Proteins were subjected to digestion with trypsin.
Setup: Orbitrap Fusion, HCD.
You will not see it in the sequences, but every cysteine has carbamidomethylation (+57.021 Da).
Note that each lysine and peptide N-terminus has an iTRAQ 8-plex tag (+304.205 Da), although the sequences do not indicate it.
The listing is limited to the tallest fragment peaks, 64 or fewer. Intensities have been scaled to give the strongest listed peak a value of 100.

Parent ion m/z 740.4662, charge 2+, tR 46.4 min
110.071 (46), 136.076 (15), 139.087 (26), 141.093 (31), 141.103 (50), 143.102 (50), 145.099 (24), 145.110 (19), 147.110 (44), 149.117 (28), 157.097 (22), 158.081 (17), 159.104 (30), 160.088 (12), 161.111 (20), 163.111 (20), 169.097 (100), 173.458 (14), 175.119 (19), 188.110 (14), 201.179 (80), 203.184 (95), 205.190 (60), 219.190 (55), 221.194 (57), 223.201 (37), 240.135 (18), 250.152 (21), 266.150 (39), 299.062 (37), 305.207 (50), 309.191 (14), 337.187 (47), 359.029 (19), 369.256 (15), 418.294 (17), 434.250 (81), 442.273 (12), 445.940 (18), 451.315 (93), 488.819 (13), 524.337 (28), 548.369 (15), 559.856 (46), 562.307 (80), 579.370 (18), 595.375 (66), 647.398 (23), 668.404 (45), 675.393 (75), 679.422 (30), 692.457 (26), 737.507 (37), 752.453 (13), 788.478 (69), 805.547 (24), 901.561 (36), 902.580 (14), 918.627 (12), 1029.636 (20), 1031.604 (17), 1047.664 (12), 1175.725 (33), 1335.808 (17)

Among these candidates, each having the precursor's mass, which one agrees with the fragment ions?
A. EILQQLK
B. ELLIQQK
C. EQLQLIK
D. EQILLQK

EQILLQK, choice D. Count of matched b and y ions: 5 for A, 5 for B, 7 for C and 11 for D.

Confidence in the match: 98%
Fragment matches: 451.315 = y1; 434.250 = b1; 562.307 = b2; 675.393 = b3; 788.478 = b4; 901.561 = b5; 692.457 = y3; 805.547 = y4; 647.398 = a3; 1029.636 = b6; 579.370 = y2; 918.627 = y5